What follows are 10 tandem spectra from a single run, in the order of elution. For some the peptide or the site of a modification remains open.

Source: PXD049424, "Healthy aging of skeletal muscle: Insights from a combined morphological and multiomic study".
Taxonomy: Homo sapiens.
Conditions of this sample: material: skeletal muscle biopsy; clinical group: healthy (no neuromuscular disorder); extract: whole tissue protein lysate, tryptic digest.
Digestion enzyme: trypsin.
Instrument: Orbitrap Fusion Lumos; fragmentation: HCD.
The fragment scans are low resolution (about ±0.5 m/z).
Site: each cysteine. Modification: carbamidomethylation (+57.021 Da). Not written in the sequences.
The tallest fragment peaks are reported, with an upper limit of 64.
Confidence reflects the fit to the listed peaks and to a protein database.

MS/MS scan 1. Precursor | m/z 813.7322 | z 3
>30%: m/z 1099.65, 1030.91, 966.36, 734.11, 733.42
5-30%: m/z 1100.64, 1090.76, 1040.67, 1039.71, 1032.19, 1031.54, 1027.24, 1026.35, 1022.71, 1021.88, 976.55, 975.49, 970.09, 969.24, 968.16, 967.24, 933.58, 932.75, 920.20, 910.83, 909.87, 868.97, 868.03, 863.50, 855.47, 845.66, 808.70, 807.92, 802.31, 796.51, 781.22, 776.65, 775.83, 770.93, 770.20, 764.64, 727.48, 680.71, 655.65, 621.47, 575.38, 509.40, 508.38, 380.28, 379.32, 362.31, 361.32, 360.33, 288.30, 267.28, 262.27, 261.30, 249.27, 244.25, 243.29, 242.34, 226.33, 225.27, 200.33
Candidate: LQHELEEAEERADIAESQ[Deamidated]VNK
How sure: 0.70
Identified fragments: y2 at 261.30 | y3 at 360.33 | y14^2 at 781.22 | y15^2 at 845.66 | y17^2 at 966.36 | y18^2 at 1030.91 | y19^2 at 1099.65 | b2 at 242.34 | b3 at 379.32 | b4 at 508.38 | b5 at 621.47 | b15^2 at 868.03 | b16^2 at 932.75 | b18^2 at 1040.67 | y2-NH3 at 244.25 | b2-NH3 at 225.27 | b3-NH3 at 362.31 | b6-NH3 or y19^3 at 733.42 | precursor-H2O^3 at 807.92

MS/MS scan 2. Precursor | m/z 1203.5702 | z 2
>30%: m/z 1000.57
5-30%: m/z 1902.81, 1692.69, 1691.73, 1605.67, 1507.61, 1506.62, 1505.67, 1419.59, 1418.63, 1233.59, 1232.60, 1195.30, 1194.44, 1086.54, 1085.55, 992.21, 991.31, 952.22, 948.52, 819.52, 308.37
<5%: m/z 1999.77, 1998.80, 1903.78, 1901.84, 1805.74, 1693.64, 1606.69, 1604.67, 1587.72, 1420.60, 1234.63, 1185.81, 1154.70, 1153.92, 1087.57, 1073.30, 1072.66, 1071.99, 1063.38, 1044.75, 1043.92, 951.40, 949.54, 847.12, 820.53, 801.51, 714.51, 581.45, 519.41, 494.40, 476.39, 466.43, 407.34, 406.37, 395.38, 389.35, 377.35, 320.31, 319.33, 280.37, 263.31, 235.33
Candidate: VYGSPPISVSWFHEGN[Deamidated]EISSGR
How sure: 0.35
Identified fragments: y5 at 519.41 | y13 at 1506.62 | y14 at 1605.67 | y15 at 1692.69 | y17 at 1902.81 | y18 at 1999.77 | y18^2 at 1000.57 | y19^2 at 1043.92 | y20^2 at 1072.66 | y21^2 at 1153.92 | b3 at 320.31 | b7 at 714.51 | y14-H2O at 1587.72 | precursor-H2O^2 at 1194.44 | y13 isotope at 1507.61 | y14 isotope at 1606.69 | y15 isotope at 1693.64 | y17 isotope at 1903.78

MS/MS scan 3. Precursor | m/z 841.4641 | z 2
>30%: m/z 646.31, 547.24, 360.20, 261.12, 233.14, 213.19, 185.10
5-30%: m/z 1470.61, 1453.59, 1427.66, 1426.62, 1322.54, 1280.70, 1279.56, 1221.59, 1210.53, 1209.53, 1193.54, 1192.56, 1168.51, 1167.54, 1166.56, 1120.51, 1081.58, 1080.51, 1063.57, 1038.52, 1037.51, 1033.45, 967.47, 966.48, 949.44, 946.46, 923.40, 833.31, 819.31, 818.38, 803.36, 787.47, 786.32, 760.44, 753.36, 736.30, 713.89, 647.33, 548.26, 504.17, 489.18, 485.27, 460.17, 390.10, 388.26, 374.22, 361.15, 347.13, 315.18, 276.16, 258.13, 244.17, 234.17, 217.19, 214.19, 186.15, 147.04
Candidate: VIFLENYR[Deamidated]VSLAEK
How sure: 0.90
Identified fragments: y1 at 147.04 | y2 at 276.16 | y3 at 347.13 | y4 at 460.17 | y5 at 547.24 | y6 at 646.31 | y7 at 803.36 | y8 at 966.48 | y9 at 1080.51 | y10 at 1209.53 | y11 at 1322.54 | b2 at 213.19 | b3 at 360.20 | y2-H2O at 258.13 | y8-NH3 at 949.44 | y10-NH3 at 1192.56 | a2 at 185.10 | y5 isotope at 548.26 | y6 isotope at 647.33 | y8 isotope at 967.47 | y10-NH3 isotope at 1193.54

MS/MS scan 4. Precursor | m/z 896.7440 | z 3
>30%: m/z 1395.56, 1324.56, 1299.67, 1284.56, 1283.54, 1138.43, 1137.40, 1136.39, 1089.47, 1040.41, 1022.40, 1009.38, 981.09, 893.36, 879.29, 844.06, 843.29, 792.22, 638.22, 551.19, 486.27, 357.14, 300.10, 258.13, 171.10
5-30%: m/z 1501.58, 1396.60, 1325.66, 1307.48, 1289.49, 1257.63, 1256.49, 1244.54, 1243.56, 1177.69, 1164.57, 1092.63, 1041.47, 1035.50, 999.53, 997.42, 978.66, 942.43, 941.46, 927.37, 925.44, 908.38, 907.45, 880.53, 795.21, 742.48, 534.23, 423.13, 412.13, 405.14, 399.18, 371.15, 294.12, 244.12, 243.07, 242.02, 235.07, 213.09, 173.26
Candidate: RTVEGGS[Phospho]SSVFSMFDQTQIQEFK
How sure: 0.55
Close rivals: RTVEGGSS[Phospho]SVFSMFDQTQIQEFK [0.35]; RTVEGGSSS[Phospho]VFSMFDQTQIQEFK [0.05]
The fragments leave the site open.
From protein: Myosin regulatory light chain 11 (MYL11, Q96A32)
Identified fragments for the first candidate: y2 at 294.12 | y3 at 423.13 | y4 at 551.19 | y6 at 792.22 | y7 at 893.36 | y9 at 1136.39 | y10 at 1283.54 | y12 at 1501.58 | b2 at 258.13 | b3 at 357.14 | b4 at 486.27 | b10 at 1040.41 | b12^2 at 638.22 | y3-H2O at 405.14 | y4-NH3 at 534.23 | y12-H2O^2 at 742.48 | b9-H3PO4 at 843.29 | b10-H3PO4 at 942.43 | b11-H3PO4 at 1089.47 | b12-H2O at 1256.49 | b13-H3PO4 at 1307.48 | b10 isotope at 1041.47 | y9 isotope at 1137.40 | b12-H2O isotope at 1257.63 | y10 isotope at 1284.56

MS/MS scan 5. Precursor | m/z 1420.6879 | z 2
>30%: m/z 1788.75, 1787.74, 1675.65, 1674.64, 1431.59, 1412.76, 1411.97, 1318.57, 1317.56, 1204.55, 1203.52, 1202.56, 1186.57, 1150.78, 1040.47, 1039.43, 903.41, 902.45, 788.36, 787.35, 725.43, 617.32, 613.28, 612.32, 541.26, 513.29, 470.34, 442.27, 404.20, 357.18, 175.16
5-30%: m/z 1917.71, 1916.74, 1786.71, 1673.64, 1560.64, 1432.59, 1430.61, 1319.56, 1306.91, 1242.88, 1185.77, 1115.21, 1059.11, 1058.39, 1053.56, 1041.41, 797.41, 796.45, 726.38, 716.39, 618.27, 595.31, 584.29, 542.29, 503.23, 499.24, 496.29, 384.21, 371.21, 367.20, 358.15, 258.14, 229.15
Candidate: VEQIAAIAQELNELDYHDAVN[Deamidated]VNDR
How sure: 0.45
Close rivals: VEQIAAIAQELN[Deamidated]ELDYHDAVNVNDR [0.10]
The fragments leave the site open.
Identified fragments for the first candidate: y1 at 175.16 | y3 at 404.20 | y4 at 503.23 | y5 at 618.27 | y8 at 903.41 | y9 at 1040.47 | y10 at 1203.52 | y11 at 1318.57 | y12 at 1431.59 | y12^2 at 716.39 | y13 at 1560.64 | y14 at 1674.64 | y15 at 1787.74 | y16 at 1916.74 | y18^2 at 1058.39 | y19^2 at 1115.21 | y20^2 at 1150.78 | y22^2 at 1242.88 | y23^2 at 1306.91 | b2 at 229.15 | b3 at 357.18 | b4 at 470.34 | b5 at 541.26 | b6 at 612.32 | b7 at 725.43 | b8 at 796.45 | b10 at 1053.56 | b6-NH3 at 595.31 | a4 at 442.27 | a5 at 513.29 | a6 at 584.29 | precursor-H2O^2 at 1411.97 | b3 isotope at 358.15 | b5 isotope at 542.29 | y9 isotope at 1041.41 | y10 isotope at 1204.55 | y11 isotope at 1319.56 | y12 isotope at 1432.59 | y14 isotope at 1675.65 | y15 isotope at 1788.75 | y16 isotope at 1917.71

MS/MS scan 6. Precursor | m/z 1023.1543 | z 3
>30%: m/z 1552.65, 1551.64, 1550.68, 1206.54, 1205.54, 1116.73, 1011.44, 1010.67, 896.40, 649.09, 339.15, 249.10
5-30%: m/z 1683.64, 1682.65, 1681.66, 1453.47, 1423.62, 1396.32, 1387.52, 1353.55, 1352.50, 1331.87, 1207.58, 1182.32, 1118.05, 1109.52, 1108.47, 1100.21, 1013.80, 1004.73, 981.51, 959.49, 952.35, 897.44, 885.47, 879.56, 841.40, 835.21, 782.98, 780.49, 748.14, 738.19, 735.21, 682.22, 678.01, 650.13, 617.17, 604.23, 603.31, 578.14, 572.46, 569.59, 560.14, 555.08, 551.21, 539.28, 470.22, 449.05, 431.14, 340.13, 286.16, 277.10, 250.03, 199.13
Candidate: YLGDASVEPDPLQMPTFPPDYGFPERK picked at isotope +1
How sure: 0.75
Close rivals: YLGDASVEPDPLQ[Deamidated]MPTFPPDYGFPERK [0.10]
Deamidation and a 13C precursor both add about 1 Da.
From protein: NADH dehydrogenase [ubiquinone] 1 beta subcomplex subunit 7 (NDUFB7, P17568)
Identified fragments for the first candidate: y5^2 at 339.15 | y7 at 896.40 | y8 at 1011.44 | y9 at 1108.47 | y10 at 1205.54 | y10^2 at 603.31 | y11 at 1352.50 | y13 at 1550.68 | y14 at 1681.66 | y14^2 at 841.40 | y17^2 at 1010.67 | y19^2 at 1116.73 | b2 at 277.10 | b4 at 449.05 | b8 at 835.21 | y2-NH3 at 286.16 | b4-H2O at 431.14 | a2 at 249.10 | y7 isotope at 897.44 | y10 isotope at 1206.54 | y11 isotope at 1353.55 | y13 isotope at 1551.64

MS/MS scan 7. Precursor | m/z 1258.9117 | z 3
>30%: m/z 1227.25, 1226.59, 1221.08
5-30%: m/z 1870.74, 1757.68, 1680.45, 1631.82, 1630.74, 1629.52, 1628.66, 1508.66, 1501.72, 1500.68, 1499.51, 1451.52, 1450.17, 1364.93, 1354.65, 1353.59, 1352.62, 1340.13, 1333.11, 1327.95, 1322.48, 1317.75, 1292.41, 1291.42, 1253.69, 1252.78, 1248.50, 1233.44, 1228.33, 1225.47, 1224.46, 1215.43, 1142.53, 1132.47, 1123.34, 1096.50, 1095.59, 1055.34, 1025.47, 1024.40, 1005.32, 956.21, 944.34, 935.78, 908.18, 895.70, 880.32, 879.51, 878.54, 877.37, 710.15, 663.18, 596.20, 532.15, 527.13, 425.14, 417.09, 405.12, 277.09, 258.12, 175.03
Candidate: RAGGANS[Phospho]NVFSMFEQTQIQEFKEAFTIMDQNR
How sure: 0.75
Close rivals: RAGGANSNVFS[Phospho]MFEQTQIQEFKEAFTIMDQNR [0.10]
The fragments leave the site open.
From protein: Myosin regulatory light chain 2, ventricular/cardiac muscle isoform (MYL2, P10916)
Identified fragments for the first candidate: y1 at 175.03 | y3 at 417.09 | y4 at 532.15 | y5 at 663.18 | y7 at 877.37 | y8 at 1024.40 | y9 at 1095.59 | y10 at 1224.46 | y11 at 1352.62 | y12 at 1499.51 | y13 at 1628.66 | y15^2 at 935.78 | y21^2 at 1317.75 | b6 at 527.13 | b7-H3PO4 at 596.20 | b11-H2O at 1123.34 | b17-H2O^2 at 944.34 | b22-H3PO4^2 at 1227.25 | b23-H3PO4^2 at 1291.42 | b26-H3PO4^2 at 1451.52 | b29-H3PO4^2 at 1630.74 | precursor-H3PO4^3 at 1226.59 | precursor-H2O^3 at 1252.78 | y7 isotope at 878.54 | y9 isotope at 1096.50 | y10 isotope at 1225.47 | y11 isotope at 1353.59 | y13 isotope at 1629.52

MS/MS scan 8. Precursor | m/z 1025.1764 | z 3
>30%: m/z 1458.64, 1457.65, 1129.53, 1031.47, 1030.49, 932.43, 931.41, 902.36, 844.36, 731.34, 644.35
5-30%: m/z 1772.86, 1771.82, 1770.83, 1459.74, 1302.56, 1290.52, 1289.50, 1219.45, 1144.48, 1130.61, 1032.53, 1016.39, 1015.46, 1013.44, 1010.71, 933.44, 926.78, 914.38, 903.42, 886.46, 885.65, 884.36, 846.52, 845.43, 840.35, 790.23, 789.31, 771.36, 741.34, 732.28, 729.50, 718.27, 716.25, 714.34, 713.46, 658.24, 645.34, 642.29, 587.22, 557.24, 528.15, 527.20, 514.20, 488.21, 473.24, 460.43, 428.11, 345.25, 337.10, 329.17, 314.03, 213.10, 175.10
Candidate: MGVEAVMALLEGTPDTPACVVSLSGNQAVR picked at isotope +1
How sure: 0.85
From protein: ATP-dependent 6-phosphofructokinase, muscle type (PFKM, P08237)
Identified fragments: y1 at 175.10 | y3 at 345.25 | y4 at 473.24 | y6 at 644.35 | y7 at 731.34 | y8 at 844.36 | y9 at 931.41 | y10 at 1030.49 | y11 at 1129.53 | y12 at 1289.50 | y14 at 1457.65 | y14^2 at 729.50 | y17 at 1770.83 | b5 at 488.21 | b7 at 718.27 | b8 at 789.31 | b9 at 902.36 | b10 at 1015.46 | b11 at 1144.48 | b13 at 1302.56 | y7-NH3 at 714.34 | y9-NH3 at 914.38 | b9-H2O at 884.36 | y5 or b6 at 587.22 | y10-NH3 or b20-H2O^2 at 1013.44 | y6 isotope at 645.34 | y7 isotope at 732.28 | b8 isotope at 790.23 | y8 isotope at 845.43 | b9 isotope at 903.42 | y9 isotope at 932.43 | b10 isotope at 1016.39 | y10 isotope at 1031.47 | y11 isotope at 1130.61 | y12 isotope at 1290.52 | y14 isotope at 1458.64 | y17 isotope at 1771.82

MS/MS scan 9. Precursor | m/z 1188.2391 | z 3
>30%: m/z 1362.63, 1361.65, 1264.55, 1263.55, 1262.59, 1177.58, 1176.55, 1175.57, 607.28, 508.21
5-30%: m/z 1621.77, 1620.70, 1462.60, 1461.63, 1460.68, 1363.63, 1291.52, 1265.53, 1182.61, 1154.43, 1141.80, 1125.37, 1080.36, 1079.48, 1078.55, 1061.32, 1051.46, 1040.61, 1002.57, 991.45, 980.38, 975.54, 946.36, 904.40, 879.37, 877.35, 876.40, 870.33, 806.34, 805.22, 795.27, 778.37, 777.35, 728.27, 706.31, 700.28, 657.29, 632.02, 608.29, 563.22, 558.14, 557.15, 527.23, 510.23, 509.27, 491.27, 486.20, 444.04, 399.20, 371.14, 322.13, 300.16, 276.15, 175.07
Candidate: FMSGLSTVVAEEGGEATFQCVVSPSDVAVVWFR picked at isotope +1
How sure: 0.90
From protein: Obscurin (OBSCN, Q5VST9)
Identified fragments: y1 at 175.07 | y2 at 322.13 | y3 at 508.21 | y4 at 607.28 | y5 at 706.31 | y6 at 777.35 | y7 at 876.40 | y8 at 991.45 | y9 at 1078.55 | y10 at 1175.57 | y11 at 1262.59 | y11^2 at 632.02 | y12 at 1361.65 | y13 at 1460.68 | b20^2 at 1051.46 | y3-NH3 at 491.27 | b9-H2O at 904.40 | y14 or b31^2 at 1620.70 | y3 isotope at 509.27 | y4 isotope at 608.29 | y11 isotope at 1263.55 | y12 isotope at 1362.63 | y13 isotope at 1461.63

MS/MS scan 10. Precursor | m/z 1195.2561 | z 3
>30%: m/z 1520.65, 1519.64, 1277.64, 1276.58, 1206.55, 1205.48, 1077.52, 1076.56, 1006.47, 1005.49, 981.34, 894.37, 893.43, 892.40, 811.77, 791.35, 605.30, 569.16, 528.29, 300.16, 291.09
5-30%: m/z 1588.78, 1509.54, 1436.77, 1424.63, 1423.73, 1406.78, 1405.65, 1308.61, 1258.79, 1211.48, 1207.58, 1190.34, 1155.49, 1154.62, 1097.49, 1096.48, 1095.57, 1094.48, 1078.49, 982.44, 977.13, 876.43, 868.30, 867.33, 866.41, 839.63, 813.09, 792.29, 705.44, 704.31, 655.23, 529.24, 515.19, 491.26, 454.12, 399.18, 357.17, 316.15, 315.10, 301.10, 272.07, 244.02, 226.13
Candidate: WLVEPQIDDPNSNLEEAINEAEAITSVNSLGSK picked at isotope +1
How sure: 0.50
Close rivals: WLVEPQIDDPNSN[Deamidated]LEEAINEAEAITSVNSLGSK [0.15]; WLVEPQIDDPN[Deamidated]SNLEEAINEAEAITSVNSLGSK [0.10]; WLVEPQ[Deamidated]IDDPNSNLEEAINEAEAITSVNSLGSK [0.05]
From protein: Endonuclease domain-containing 1 protein (ENDOD1, O94919)
Identified fragments for the first candidate: y3 at 291.09 | y5 at 491.26 | y6 at 605.30 | y7 at 704.31 | y8 at 791.35 | y9 at 892.40 | y10 at 1005.49 | y11 at 1076.56 | y12 at 1205.48 | y13 at 1276.58 | y14 at 1405.65 | y15 at 1519.64 | b2 at 300.16 | b3 at 399.18 | b4 at 528.29 | b7 at 866.41 | b9 at 1096.48 | a2 at 272.07 | y19^2 or b8 at 981.34 | y9 isotope at 893.43 | y10 isotope at 1006.47 | y11 isotope at 1077.52 | y14 isotope at 1406.78 | y15 isotope at 1520.65